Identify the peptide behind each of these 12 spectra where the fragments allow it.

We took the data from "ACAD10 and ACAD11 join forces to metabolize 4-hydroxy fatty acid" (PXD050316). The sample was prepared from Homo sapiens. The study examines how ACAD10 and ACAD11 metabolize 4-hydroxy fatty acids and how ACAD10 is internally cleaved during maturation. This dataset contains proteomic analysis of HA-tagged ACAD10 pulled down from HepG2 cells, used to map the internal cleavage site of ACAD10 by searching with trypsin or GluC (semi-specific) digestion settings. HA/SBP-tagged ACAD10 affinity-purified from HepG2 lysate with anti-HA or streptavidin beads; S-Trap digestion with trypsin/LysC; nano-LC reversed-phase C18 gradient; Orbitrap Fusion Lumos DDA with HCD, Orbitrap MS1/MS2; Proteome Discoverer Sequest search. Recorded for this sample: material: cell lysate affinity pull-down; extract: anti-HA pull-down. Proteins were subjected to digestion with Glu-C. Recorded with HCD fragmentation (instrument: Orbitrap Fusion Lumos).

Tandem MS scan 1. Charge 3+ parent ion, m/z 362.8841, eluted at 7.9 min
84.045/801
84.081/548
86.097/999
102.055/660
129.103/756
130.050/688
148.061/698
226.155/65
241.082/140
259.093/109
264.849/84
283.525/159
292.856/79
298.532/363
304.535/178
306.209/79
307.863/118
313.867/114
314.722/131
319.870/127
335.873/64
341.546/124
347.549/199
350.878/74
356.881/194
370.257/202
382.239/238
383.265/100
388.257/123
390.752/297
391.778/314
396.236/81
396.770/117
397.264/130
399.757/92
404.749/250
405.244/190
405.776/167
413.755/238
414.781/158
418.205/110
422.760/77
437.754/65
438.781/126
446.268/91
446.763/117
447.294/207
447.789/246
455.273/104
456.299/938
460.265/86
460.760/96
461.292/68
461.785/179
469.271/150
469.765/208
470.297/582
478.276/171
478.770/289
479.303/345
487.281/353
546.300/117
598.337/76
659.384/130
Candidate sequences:
1. LGRKRKAEE: near certain, 99%
PTMs: none
Monoisotopic mass: 1085.6305 Da
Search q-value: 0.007
Order not shown by the fragments: G2-R5
Matched peaks:
* 148.061 = y1
* 487.281 = y8^2
* 306.209 = b5^2
* 370.257 = b6^2
* 405.776 = b7^2
* 470.297 = b8^2
* 130.050 = y1-H2O
* 259.093 = y2-H2O
* 478.276 = y8-H2O^2
* 478.770 = y8-NH3^2
* 396.770 = b7-H2O^2
* 397.264 = b7-NH3^2
* 461.292 = b8-H2O^2
* 461.785 = b8-NH3^2
* 356.881 = prec-H2O^3
* 84.045 = E-H2O immonium
* 84.081 = K-NH3 immonium
* 86.097 = L/I immonium
* 102.055 = E immonium

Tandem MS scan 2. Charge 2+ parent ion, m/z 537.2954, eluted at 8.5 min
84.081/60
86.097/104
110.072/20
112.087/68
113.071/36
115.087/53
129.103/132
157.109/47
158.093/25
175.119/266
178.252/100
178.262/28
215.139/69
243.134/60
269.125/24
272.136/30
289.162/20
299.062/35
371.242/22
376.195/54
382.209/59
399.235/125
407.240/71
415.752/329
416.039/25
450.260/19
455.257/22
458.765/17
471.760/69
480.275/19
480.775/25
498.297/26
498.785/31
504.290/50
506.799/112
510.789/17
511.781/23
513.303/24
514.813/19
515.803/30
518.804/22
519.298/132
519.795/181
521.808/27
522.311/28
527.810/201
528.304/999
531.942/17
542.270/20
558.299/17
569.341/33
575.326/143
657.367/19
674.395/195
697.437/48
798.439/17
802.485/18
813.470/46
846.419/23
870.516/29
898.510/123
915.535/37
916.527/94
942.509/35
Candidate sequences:
1. KVEKPDTKE: very likely, 90%
PTMs: none
Monoisotopic mass: 1072.5764 Da
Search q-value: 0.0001
Order not shown by the fragments: K1-V2, E3-T7, K8-E9
Matched peaks:
* 846.419 = y7
* 798.439 = b7
* 455.257 = b8-NH3^2
* 84.081 = K-NH3 immonium

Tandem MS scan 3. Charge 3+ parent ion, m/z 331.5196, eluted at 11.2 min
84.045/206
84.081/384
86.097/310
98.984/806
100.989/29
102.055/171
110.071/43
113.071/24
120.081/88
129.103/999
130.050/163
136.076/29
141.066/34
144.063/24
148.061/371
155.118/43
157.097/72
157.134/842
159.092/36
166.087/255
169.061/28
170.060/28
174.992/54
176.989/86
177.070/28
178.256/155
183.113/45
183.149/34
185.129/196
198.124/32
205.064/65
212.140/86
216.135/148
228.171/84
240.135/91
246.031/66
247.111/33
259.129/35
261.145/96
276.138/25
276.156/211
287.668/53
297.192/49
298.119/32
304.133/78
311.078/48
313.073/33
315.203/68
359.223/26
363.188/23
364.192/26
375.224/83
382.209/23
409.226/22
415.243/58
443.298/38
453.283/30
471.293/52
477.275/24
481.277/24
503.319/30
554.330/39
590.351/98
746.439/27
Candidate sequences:
1. VM(+15.99)GVSKVKE: near certain, 99%
PTMs: oxidation on M2
Monoisotopic mass: 991.5372 Da
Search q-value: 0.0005
Order not shown by the fragments: V1-M2
Matched peaks:
* 148.061 = y1
* 276.156 = y2
* 375.224 = y3
* 503.319 = y4
* 590.351 = y5
* 746.439 = y7
* 247.111 = b2
* 304.133 = b3
* 130.050 = y1-H2O
* 259.129 = y2-NH3
* 183.113 = b2-CH4SO
* 240.135 = b3-CH4SO
* 554.330 = b6-CH4SO
* 276.138 = a3
* 84.045 = E-H2O immonium
* 84.081 = K-NH3 immonium
* 102.055 = E immonium

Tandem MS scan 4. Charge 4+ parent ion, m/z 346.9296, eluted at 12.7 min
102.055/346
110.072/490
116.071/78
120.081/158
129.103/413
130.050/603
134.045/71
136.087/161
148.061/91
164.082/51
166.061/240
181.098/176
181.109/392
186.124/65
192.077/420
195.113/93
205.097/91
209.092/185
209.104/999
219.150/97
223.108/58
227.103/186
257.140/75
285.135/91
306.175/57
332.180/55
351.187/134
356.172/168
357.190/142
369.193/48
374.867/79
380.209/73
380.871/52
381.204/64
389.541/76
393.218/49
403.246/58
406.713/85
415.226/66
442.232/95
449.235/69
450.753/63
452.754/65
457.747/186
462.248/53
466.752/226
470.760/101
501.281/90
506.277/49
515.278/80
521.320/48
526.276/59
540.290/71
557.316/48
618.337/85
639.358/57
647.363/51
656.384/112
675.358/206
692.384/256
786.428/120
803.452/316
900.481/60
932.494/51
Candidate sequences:
1. AHFVRTNGKEPE: near certain, 99%
PTMs: none
Monoisotopic mass: 1383.6895 Da
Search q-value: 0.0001
Order not shown by the fragments: A1-H2, V4-R5, T6-G8
Matched peaks:
* 148.061 = y1
* 209.104 = b2
* 356.172 = b3
* 306.175 = b5^2
* 442.232 = b8^2
* 506.277 = b9^2
* 380.871 = b10^3
* 130.050 = y1-H2O
* 227.103 = y2-H2O
* 181.109 = a2
* 403.246 = int FVR
* 102.055 = E immonium
* 110.072 = H immonium
* 120.081 = F immonium
* 381.204 = b10^3 isotope

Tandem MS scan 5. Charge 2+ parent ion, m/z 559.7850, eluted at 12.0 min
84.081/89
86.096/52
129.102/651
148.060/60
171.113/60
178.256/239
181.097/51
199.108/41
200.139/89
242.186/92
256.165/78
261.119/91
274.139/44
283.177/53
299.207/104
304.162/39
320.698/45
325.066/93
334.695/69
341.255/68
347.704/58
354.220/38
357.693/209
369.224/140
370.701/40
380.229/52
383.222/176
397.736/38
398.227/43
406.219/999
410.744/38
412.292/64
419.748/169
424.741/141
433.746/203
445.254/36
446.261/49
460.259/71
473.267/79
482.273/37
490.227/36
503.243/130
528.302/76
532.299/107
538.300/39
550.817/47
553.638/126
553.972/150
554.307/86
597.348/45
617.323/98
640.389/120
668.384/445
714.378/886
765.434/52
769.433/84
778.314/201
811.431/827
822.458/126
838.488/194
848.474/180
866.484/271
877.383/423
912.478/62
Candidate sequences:
1. IKVC(+57.02)QGERE: very likely, 90%
PTMs: carbamidomethylation on C4
Monoisotopic mass: 1117.5550 Da
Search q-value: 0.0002
Order not shown by the fragments: C4-Q5, G6-E7
Matched peaks:
* 148.060 = y1
* 304.162 = y2
* 490.227 = y4
* 778.314 = y6
* 877.383 = y7
* 503.243 = y8^2
* 242.186 = b2
* 341.255 = b3
* 84.081 = K-NH3 immonium
* 86.096 = L/I immonium

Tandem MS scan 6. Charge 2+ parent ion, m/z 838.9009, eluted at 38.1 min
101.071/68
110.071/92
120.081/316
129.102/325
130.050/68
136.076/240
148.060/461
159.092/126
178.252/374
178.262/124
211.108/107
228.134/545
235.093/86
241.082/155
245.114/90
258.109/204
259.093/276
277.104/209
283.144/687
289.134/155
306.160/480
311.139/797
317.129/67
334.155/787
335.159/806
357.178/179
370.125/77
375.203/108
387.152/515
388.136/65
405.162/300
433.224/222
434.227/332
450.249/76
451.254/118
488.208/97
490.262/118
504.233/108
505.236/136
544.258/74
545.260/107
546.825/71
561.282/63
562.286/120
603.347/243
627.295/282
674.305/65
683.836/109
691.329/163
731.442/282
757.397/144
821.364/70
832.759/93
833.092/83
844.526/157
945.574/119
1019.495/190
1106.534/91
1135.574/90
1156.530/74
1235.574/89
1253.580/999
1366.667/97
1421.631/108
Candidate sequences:
1. FYIPYRPKDFDSE: very likely, 90%
PTMs: none
Monoisotopic mass: 1675.7882 Da
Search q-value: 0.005
Order not shown by the fragments: F1-Y2, Y5-D11
Matched peaks:
* 148.060 = y1
* 235.093 = y2
* 1156.530 = y9
* 1253.580 = y10
* 627.295 = y10^2
* 1366.667 = y11
* 683.836 = y11^2
* 311.139 = b2
* 130.050 = y1-H2O
* 1235.574 = y10-H2O
* 283.144 = a2
* 757.397 = int PYRPKD
* 120.081 = F immonium
* 136.076 = Y immonium

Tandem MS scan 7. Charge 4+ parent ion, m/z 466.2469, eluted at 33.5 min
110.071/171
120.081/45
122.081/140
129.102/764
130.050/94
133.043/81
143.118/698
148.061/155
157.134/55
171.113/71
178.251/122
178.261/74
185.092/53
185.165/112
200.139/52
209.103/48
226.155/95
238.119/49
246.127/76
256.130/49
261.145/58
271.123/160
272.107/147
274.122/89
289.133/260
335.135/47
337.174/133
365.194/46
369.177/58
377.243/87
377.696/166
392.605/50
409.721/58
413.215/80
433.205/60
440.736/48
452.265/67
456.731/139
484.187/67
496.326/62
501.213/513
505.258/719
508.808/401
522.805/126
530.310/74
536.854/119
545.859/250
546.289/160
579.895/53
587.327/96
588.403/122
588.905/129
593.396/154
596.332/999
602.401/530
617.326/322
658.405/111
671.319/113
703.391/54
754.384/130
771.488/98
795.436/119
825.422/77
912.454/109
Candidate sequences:
1. GIC(+57.02)KPDPRIYKLC(+57.02)LE: very likely, 90%
PTMs: carbamidomethylation on C3 and carbamidomethylation on C13
Monoisotopic mass: 1860.9590 Da
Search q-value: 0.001
Order not shown by the fragments: G1-I2, C3-D6, P7-I9, Y10-C13
Matched peaks:
* 148.061 = y1
* 261.145 = y2
* 825.422 = y6
* 413.215 = y6^2
* 596.332 = y9^2
* 171.113 = b2
* 671.319 = b6
* 130.050 = y1-H2O
* 587.327 = y9-H2O^2
* 143.118 = a2
* 501.213 = int C(+57.02)KPD
* 530.310 = int PRIY
* 658.405 = int PRIYK
* 771.488 = int PRIYKL
* 133.043 = C(cam) immonium

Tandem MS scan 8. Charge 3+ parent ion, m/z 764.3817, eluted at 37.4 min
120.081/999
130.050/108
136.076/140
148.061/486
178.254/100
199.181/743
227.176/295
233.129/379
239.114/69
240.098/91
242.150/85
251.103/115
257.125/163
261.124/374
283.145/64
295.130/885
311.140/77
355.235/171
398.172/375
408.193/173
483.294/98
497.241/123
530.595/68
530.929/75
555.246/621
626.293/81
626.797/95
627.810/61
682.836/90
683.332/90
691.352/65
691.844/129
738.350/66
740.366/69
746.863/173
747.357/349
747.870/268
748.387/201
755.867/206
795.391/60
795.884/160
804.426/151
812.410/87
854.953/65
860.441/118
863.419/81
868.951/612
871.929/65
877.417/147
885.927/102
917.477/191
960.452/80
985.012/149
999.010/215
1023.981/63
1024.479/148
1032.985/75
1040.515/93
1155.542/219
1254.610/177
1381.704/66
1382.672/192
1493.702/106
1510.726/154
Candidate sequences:
1. LLQQVDTSTRTHNLEPYFE: near certain, 99%
PTMs: none
Monoisotopic mass: 2290.1230 Da
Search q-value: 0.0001
Order not shown by the fragments: V5-T7, S8-L14
Matched peaks:
* 148.061 = y1
* 295.130 = y2
* 555.246 = y4
* 1493.702 = y12
* 747.357 = y12^2
* 1032.985 = y17^2
* 227.176 = b2
* 355.235 = b3
* 483.294 = b4
* 804.426 = b14^2
* 868.951 = b15^2
* 917.477 = b16^2
* 999.010 = b17^2
* 130.050 = y1-H2O
* 738.350 = y12-H2O^2
* 960.452 = y16-NH3^2
* 1023.981 = y17-H2O^2
* 1024.479 = y17-NH3^2
* 860.441 = b15-NH3^2
* 199.181 = a2
* 233.129 = int PY-CO
* 239.114 = int TH
* 242.150 = int LQ
* 257.125 = int QQ
* 261.124 = int PY
* 283.145 = int YF-CO
* 311.140 = int YF
* 408.193 = int PYF
* 120.081 = F immonium
* 136.076 = Y immonium

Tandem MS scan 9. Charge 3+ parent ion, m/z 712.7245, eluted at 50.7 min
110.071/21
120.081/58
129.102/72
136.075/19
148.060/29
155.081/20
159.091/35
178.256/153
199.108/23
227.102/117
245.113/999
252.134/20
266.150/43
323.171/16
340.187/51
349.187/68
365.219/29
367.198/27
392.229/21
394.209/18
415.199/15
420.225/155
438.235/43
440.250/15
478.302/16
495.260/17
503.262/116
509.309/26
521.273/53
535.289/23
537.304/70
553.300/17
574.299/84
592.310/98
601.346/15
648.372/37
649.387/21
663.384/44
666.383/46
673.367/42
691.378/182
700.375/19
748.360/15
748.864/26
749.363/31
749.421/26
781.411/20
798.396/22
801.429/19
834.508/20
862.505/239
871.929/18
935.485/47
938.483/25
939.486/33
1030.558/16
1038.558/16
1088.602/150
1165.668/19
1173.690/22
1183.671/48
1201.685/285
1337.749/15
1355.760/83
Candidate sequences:
1. LPGPLSTPVPELPGPPATAVPE: very likely, 90%
PTMs: none
Monoisotopic mass: 2135.1514 Da
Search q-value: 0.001
Order not shown by the fragments: L1-P4, S6-T7, P8-V9, P10-E11, P13-G14, P15-V20
Matched peaks:
* 148.060 = y1
* 245.113 = y2
* 781.411 = y8
* 935.485 = y10
* 365.219 = b4
* 478.302 = b5
* 666.383 = b7
* 862.505 = b9
* 1088.602 = b11
* 1201.685 = b12
* 1355.760 = b14
* 227.102 = y2-H2O
* 1030.558 = y11-H2O
* 648.372 = b7-H2O
* 1183.671 = b12-H2O
* 1337.749 = b14-H2O
* 834.508 = a9
* 1173.690 = a12
* 155.081 = int PG
* 199.108 = int TP
* 252.134 = int PGP
* 266.150 = int PPA
* 323.171 = int GPPA
* 340.187 = int PEL
* 349.187 = int PGPP
* 367.198 = int PPAT
* 420.225 = int PGPPA
* 438.235 = int PPATA
* 440.250 = int PATAV
* 521.273 = int PGPPAT
* 537.304 = int PPATAV
* 553.300 = int PGPLST

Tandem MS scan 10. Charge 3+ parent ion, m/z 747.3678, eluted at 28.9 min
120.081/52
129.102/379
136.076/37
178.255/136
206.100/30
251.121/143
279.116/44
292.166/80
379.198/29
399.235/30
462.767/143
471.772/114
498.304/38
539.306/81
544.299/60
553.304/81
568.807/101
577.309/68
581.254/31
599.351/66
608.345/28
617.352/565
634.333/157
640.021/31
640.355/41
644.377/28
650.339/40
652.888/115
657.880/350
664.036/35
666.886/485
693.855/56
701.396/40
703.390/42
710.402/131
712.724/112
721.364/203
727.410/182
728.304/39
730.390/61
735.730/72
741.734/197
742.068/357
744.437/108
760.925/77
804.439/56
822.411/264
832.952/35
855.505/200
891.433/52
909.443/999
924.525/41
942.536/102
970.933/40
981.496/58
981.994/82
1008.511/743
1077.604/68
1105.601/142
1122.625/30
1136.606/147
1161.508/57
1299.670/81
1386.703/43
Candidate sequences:
1. MFSSSAKIVKPNGEKPDEFE: toss-up, 60%
Matched peaks:
* 1161.508 = y10
* 581.254 = y10^2
* 981.496 = y18^2
* 279.116 = b2
* 251.121 = a2
* 120.081 = F immonium
* 981.994 = y18^2 isotope

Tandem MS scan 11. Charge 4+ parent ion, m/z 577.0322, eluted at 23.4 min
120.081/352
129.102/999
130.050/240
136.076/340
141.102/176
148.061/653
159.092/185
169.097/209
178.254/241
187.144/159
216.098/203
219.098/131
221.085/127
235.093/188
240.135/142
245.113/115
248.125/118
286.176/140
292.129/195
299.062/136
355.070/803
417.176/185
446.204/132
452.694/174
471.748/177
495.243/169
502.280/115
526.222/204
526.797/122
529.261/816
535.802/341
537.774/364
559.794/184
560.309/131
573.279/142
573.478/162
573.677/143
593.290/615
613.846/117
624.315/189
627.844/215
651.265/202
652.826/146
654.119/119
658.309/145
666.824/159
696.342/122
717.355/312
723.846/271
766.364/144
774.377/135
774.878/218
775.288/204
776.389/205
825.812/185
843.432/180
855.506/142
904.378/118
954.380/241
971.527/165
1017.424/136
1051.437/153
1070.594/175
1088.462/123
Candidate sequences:
1. SQDLRATAKVPSPPDEHQEAE: very likely, 90%
PTMs: none
Monoisotopic mass: 2304.0982 Da
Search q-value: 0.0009
Order not shown by the fragments: S1-Q2, D3-A8, P11-S12, P14-E19
Matched peaks:
* 148.061 = y1
* 219.098 = y2
* 954.380 = y8
* 1051.437 = y9
* 526.222 = y9^2
* 216.098 = b2
* 843.432 = b8
* 971.527 = b9
* 1070.594 = b10
* 535.802 = b10^2
* 627.844 = b12^2
* 696.342 = b19^3
* 130.050 = y1-H2O
* 526.797 = b10-H2O^2

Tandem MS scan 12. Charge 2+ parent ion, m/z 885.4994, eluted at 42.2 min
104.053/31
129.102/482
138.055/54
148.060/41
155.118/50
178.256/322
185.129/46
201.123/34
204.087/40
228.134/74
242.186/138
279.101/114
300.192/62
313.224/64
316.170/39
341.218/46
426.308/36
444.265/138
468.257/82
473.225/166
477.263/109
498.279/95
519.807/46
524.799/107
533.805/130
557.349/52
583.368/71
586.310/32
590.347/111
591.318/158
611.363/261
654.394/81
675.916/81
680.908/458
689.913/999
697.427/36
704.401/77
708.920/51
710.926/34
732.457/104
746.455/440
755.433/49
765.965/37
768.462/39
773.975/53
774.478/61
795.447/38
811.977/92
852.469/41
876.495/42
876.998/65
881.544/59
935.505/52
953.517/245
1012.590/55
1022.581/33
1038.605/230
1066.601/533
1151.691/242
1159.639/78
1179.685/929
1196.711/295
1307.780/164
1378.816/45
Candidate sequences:
1. VQNRIPSGTILKALME: near certain, 99%
PTMs: none
Monoisotopic mass: 1768.9869 Da
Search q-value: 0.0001
Order not shown by the fragments: V1-Q2, N3-R4, P6-S7
Matched peaks:
* 148.060 = y1
* 279.101 = y2
* 591.318 = y5
* 704.401 = y6
* 1159.639 = y11
* 228.134 = b2
* 498.279 = b4
* 611.363 = b5
* 795.447 = b7
* 852.469 = b8
* 953.517 = b9
* 477.263 = b9^2
* 1066.601 = b10
* 533.805 = b10^2
* 1179.685 = b11
* 590.347 = b11^2
* 1307.780 = b12
* 654.394 = b12^2
* 1378.816 = b13
* 689.913 = b13^2
* 746.455 = b14^2
* 811.977 = b15^2
* 935.505 = b9-H2O
* 468.257 = b9-H2O^2
* 524.799 = b10-H2O^2
* 680.908 = b13-H2O^2
* 583.368 = a5
* 1038.605 = a10
* 1151.691 = a11
* 876.495 = prec-H2O^2
* 185.129 = int AL
* 242.186 = int LK
* 313.224 = int LKA
* 316.170 = int ALM
* 426.308 = int ILKA
* 444.265 = int KALM
* 104.053 = M immonium
* 876.998 = prec-H2O^2 isotope